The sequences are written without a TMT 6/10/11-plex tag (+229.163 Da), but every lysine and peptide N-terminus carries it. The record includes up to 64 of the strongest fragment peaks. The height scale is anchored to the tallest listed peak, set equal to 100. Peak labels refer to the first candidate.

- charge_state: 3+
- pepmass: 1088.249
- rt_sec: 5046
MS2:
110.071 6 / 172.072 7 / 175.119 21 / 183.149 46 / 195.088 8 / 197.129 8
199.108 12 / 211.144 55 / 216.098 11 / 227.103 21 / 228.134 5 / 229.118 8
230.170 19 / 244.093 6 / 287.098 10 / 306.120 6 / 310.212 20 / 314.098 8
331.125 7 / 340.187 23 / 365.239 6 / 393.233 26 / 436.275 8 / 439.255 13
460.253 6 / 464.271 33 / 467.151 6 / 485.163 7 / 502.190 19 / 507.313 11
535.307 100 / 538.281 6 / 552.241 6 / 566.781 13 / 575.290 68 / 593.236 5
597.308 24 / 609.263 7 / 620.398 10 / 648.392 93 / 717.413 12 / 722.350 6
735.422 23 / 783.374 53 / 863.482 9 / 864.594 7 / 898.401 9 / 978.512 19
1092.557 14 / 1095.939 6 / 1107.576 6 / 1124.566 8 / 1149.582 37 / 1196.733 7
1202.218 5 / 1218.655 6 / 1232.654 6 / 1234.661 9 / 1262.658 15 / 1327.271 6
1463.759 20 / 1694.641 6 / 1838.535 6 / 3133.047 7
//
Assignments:
175.119  y1 +R
460.253  y4 +GID
597.308  y5 +H
783.374  y7 +GE
898.401  y8 +D
1124.566  y10 +LL
1463.759  y13 +PEI
393.233  b1 +Y
464.271  b2 +A
535.307  b3 +A
648.392  b4 +I
735.422  b5 +S
863.482  b6 +Q
978.512  b7 +D
1092.557  b8 +N
1149.582  b9 +G
1262.658  b10 +L
717.413  b5-H2O
365.239  a1
436.275  a2
507.313  a3
620.398  a4
1234.661  a10
172.072  int(NG)
183.149  int(PI-CO)
195.088  int(HG)
197.129  int(VP)
199.108  int(EP-CO)
211.144  int(PI)
216.098  int(SQ)
227.103  int(EP)
229.118  int(VE)
244.093  int(QD)
287.098  int(DNG)
310.212  int(LVP)
331.125  int(SQD)
340.187  int(PEI)
439.255  int(PIVE)
110.071  imm H
230.170  tag ion
Best hit: YAAISQDNGLVPIVEPEILLDGEHGIDR - 99%
Calculated mass: 3261.7084 Da
Backbone bonds with an ion: 17 of 27
Measured neutral mass: 3261.725 Da
Order not fixed by the main ion series: V11-E15, P16-I18, G22-E23, G25-D27

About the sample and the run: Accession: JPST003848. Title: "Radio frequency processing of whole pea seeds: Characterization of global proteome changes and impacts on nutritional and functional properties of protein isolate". The sample analysed here came from Lathyrus oleraceus subsp. oleraceus. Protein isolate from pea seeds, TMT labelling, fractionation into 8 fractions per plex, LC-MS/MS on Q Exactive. Recorded for this sample: material: seed protein isolate. The proteins had been digested by trypsin. Fragment spectra were generated by HCD and measured on Q Exactive.